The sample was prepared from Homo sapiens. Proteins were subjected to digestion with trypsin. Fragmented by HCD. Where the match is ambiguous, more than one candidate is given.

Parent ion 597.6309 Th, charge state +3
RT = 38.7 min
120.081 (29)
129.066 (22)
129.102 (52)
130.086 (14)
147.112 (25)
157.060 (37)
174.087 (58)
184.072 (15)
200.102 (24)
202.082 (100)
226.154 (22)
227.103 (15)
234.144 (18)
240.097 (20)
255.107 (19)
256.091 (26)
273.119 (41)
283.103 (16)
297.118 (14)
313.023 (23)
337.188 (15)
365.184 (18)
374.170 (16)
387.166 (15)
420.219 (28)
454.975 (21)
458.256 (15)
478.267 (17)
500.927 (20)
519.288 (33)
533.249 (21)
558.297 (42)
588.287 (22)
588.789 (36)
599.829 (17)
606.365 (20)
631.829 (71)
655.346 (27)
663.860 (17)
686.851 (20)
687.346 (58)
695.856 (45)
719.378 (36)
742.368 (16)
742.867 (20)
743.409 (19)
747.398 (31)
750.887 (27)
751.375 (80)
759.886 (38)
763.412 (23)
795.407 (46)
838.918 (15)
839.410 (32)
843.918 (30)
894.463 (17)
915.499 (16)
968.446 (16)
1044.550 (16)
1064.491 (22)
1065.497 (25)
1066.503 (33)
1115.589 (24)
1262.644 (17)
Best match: NSAQQFAETAHKLAM(ox)K (0.99)
PTMs: oxidation on M15
Elemental formula: C76H123N23O25S
Share of listed intensity explained: 60%
Taxon: Homo sapiens
Residues the ladder does not order: T9-A10, A14-M15
Labelled peaks:
120.081 (29) "immonium F"
129.066 (22) "?"
129.102 (52) "y1-H2O"
130.086 (14) "y1-NH3"
147.112 (25) "y1"
157.060 (37) "?"
174.087 (58) "a2"
184.072 (15) "b2-H2O"
200.102 (24) "int. AQ"
202.082 (100) "b2"
226.154 (22) "?"
227.103 (15) "?"
234.144 (18) "?"
240.097 (20) "?"
255.107 (19) "b3-H2O"
256.091 (26) "b3-NH3"
273.119 (41) "b3"
283.103 (16) "?"
297.118 (14) "?"
313.023 (23) "?"
337.188 (15) "?"
365.184 (18) "y3"
374.170 (16) "?"
387.166 (15) "?"
420.219 (28) "?"
454.975 (21) "?"
458.256 (15) "y8++"
478.267 (17) "y4"
500.927 (20) "?"
519.288 (33) "?"
533.249 (21) "?"
558.297 (42) "y10++"
588.287 (22) "?"
588.789 (36) "?"
599.829 (17) "y11-CH4SO++"
606.365 (20) "y5"
631.829 (71) "y11++"
655.346 (27) "?"
663.860 (17) "y12-CH4SO++"
686.851 (20) "y12-H2O++"
687.346 (58) "y12-NH3++"
695.856 (45) "y12++"
719.378 (36) "?"
742.368 (16) "?"
742.867 (20) "?"
743.409 (19) "y6"
747.398 (31) "?"
750.887 (27) "y13-H2O++"
751.375 (80) "y13-NH3++"
759.886 (38) "y13++"
763.412 (23) "y14-CH4SO++"
795.407 (46) "y14++"
838.918 (15) "y15++"
839.410 (32) "?"
843.918 (30) "?"
894.463 (17) "?"
915.499 (16) "y8"
968.446 (16) "?"
1044.550 (16) "y9"
1064.491 (22) "?"
1065.497 (25) "?"
1066.503 (33) "?"
1115.589 (24) "y10"
1262.644 (17) "y11"